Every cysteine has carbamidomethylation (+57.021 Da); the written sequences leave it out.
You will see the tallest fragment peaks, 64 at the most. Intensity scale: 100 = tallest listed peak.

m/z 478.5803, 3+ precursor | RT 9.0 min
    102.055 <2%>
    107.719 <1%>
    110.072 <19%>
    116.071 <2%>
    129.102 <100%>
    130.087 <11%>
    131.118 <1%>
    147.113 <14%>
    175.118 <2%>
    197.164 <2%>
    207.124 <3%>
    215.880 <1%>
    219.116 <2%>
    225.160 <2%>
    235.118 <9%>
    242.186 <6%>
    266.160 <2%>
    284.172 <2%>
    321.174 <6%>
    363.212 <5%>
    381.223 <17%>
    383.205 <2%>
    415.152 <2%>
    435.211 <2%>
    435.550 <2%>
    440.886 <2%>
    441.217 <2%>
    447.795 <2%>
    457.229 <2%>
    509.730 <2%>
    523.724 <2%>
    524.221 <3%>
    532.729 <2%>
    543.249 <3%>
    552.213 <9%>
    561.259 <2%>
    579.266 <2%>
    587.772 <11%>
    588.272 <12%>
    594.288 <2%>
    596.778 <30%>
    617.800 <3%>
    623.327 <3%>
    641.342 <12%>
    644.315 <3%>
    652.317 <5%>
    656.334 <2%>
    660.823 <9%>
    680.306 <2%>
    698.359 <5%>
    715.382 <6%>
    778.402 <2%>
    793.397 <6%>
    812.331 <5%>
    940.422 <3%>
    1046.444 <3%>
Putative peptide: LKANNDHPYPHK
Reliability: 99%
Elemental formula: C64H96N20O18
Calculated monoisotopic mass: 1432.7211 Da
Precursor error: -1.4 ppm
Bond coverage: 8 of 11
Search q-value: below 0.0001
Peak assignments:
Imm-H 110.072
y1-H2O 129.102
y1-NH3 130.087
y1 147.113
int HP-CO 207.124
b2-NH3 225.160
int HP 235.118
b2 242.186
y2-H2O 266.160
y2 284.172
y5++ 321.174
y3-H2O 363.212
y3 381.223
y11+++ 440.886
y11+++ isotope 441.217
y9++ 561.259
y10-H2O++ 587.772
y10-NH3++ 588.272
y10++ 596.778
y5 641.342
b11++ 644.315
y11-NH3++ 652.317
b6 656.334
y11++ 660.823
y6 778.402
b7 793.397

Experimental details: Species: Nasonia vitripennis. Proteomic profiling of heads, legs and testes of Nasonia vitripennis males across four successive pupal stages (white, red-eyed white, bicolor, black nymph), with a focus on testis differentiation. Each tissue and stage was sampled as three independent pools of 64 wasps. Digestion was done with trypsin. The measurements were made on Q Exactive HF.